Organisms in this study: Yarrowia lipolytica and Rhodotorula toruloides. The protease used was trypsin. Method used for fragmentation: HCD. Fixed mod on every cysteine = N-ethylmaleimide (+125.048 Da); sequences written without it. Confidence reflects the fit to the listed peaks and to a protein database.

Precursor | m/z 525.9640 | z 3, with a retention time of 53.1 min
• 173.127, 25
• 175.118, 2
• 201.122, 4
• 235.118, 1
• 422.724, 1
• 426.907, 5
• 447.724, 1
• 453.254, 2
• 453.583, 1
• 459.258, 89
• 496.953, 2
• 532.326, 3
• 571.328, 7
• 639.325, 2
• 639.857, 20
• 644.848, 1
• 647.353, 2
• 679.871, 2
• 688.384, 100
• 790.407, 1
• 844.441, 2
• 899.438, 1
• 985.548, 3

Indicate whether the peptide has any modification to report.
None.

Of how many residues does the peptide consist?
Residue count: 13.

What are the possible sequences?
SLPHRPQIDMLIR
Assignment confidence: 99%

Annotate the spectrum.
y(1)+ = 175.118, y(4)+ = 532.326, y(5)+ = 647.353, y(8)+ = 985.548, y(9)++ = 571.328, y(10)++ = 639.857, y(10)+++ = 426.907, y(11)+++ = 459.258, y(12)+++ = 496.953, b(2)+ = 201.122, b(6)+ = 688.384, b(11)++ = 644.848, y(11)-NH3++ = 679.871, a(2)+ = 173.127, int. PH = 235.118